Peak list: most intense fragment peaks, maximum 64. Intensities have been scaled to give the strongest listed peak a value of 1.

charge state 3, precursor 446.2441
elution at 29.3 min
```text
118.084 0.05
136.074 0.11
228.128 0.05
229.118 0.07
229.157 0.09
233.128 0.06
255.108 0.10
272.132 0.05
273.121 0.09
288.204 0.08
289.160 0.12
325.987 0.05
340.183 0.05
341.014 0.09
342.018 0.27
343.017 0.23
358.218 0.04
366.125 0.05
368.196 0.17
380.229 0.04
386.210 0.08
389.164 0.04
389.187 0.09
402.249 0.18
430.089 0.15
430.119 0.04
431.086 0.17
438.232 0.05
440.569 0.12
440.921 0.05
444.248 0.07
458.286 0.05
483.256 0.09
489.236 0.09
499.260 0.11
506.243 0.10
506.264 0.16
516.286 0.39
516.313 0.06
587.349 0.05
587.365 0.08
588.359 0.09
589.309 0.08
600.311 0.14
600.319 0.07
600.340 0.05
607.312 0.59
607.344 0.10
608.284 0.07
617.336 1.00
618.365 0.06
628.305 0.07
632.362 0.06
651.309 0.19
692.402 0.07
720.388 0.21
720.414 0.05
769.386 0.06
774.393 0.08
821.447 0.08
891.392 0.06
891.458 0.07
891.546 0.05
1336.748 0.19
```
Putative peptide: KLSDYITNLNR [99%]
Calculated mass: 1335.7147 Da
Error: -3.1 ppm
Explained intensity: 45%
Bonds covered: 6 of 10
Observed mass: 1335.710 Da
Annotation: 289.160: y2; 402.249: y3; 516.286: y4; 617.336: y5; 444.248: b4; 607.312: b5; 720.388: b6; 821.447: b7; 272.132: y2-NH3; 499.260: y4-NH3; 600.311: y5-NH3; 438.232: y7-H2O(2+); 589.309: b5-H2O; 692.402: a6; 440.569: parent-NH3(3+); 136.074: imm(Y)

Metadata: Species of origin: Schistosoma haematobium. First in-depth proteomic characterisation of Schistosoma haematobium extracts that interact with the host: adult excretory/secretory products, adult tegument, egg excretory/secretory products and soluble egg antigens. Adult ES, tegument and egg ES were fractionated by OFFGEL electrophoresis into 24 fractions per replicate, while soluble egg antigen samples were digested in solution; numbers of replicates differ between extracts. Recorded for this sample: strain: Egyptian strain. Proteins were proteolysed with trypsin. MS instrument: TripleTOF 5600.